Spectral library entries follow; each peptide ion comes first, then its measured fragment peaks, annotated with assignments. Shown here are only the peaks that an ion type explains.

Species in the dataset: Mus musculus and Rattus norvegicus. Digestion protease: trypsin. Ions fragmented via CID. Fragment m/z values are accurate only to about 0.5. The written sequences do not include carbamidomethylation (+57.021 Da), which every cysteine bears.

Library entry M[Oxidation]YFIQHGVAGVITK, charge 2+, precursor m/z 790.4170
311.09: 17 [b2+]
361.23: 15 [y3+]
458.18: 43 [b3+]
560.76: 17 [b10++]
588.40: 33 [y6+]
635.37: 43 [y12++]
726.52: 19 [y8-H2O+]
744.50: 98 [y8+]
745.47: 12 [y8+ 13C]
836.34: 24 [b6+]
881.54: 100 [y9+]
992.65: 62 [b8+ or y10-NH3+]
1009.64: 34 [y10+]
1063.57: 17 [b9+]
1120.52: 13 [b10+]
1122.71: 41 [y11+]
1219.63: 25 [b11+]
1269.84: 22 [y12+]
1332.75: 28 [b12+]
Conf.: 99%